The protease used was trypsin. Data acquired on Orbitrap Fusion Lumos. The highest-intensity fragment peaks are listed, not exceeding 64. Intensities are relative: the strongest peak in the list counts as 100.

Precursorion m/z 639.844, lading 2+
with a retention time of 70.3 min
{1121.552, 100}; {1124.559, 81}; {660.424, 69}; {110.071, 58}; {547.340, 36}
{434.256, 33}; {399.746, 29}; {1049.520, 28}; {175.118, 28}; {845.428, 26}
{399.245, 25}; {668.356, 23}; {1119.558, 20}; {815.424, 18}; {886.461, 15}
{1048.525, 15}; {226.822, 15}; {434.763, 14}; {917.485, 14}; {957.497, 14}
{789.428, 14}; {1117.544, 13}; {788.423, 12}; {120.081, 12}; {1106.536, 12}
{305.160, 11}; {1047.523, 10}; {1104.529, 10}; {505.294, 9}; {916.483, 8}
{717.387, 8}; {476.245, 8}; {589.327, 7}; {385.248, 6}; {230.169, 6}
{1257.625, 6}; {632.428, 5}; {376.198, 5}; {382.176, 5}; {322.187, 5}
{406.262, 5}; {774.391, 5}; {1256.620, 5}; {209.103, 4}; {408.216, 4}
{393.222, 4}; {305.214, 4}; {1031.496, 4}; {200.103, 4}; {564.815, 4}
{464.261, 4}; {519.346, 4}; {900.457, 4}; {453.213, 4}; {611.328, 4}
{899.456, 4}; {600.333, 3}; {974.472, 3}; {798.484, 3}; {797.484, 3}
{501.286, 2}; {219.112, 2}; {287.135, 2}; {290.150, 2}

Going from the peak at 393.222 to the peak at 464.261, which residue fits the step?
The separation is 71.039, consistent with alanine (A) at residue mass 71.037.

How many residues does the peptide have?
It has 8 residues.

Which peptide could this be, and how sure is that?
* [+304.2071]-EAYFAAFR, confident, 99%

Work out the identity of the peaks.
175.118 → y1 +R
322.187 → y2 +F
393.222 → y3 +A
464.261 → y4 +A
611.328 → y5 +F
774.391 → y6 +Y
845.428 → y7 +A
434.256 → b1 +[+304.2071]-E
505.294 → b2 +A
668.356 → b3 +Y
815.424 → b4 +F
886.461 → b5 +A
957.497 → b6 +A
305.160 → y2-NH3
376.198 → y3-NH3
406.262 → a1
290.150 → int(FAA)
382.176 → int(AYF)
453.213 → int(AYFA)
120.081 → immonium F
305.214 → intact tag
Likely co-fragmented peptide: [+304.2071]-EILHAMQAQITAER (3+), giving y4 476.245, b2 547.340, y5 589.327, b3 660.424, y6 717.387, y7 788.423, b4 797.484, y8 916.483, y9 1047.523